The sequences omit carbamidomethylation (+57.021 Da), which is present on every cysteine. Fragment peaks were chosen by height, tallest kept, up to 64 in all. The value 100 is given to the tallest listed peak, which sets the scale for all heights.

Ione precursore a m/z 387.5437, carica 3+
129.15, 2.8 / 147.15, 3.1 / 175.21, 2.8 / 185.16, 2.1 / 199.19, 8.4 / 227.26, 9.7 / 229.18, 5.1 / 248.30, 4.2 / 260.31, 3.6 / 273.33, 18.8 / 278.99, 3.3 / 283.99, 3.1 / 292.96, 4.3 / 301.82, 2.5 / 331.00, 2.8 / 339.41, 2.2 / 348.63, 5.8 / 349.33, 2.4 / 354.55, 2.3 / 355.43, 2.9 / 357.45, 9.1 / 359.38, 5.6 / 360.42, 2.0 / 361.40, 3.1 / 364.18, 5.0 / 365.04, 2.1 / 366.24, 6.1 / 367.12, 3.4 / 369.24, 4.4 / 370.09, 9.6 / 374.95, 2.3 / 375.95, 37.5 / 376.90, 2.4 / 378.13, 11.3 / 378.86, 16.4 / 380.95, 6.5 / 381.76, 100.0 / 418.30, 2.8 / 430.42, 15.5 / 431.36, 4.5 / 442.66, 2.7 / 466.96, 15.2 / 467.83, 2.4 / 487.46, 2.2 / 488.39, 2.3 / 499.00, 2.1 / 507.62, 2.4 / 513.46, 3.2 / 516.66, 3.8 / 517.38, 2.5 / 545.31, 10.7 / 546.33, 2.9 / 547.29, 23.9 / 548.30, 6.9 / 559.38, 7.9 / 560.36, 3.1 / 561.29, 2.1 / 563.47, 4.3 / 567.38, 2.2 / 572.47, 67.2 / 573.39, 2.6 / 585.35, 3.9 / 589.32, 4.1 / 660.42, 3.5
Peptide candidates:
1. QKDETEAVLK (firm)
Calculated monoisotopic mass: 1159.6085 Da
Bond coverage: 6 of 9
Measured neutral mass: 1159.609 Da
Fragment assignments: 147.15 -> y1, 260.31 -> y2, 359.38 -> y3, 430.42 -> y4, 559.38 -> y5, 660.42 -> y6, 357.45 -> b6-H2O(2+), 381.76 -> precursor-H2O(3+), 431.36 -> y4 M+1, 560.36 -> y5 M+1

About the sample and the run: Source species: Magallana gigas. Conditions of this sample: material: gill mitochondria; extract: phosphoprotein-enriched mitochondrial proteins. Protein digestion was performed with trypsin. Fragments were measured at unit resolution, so match them within 0.5 m/z.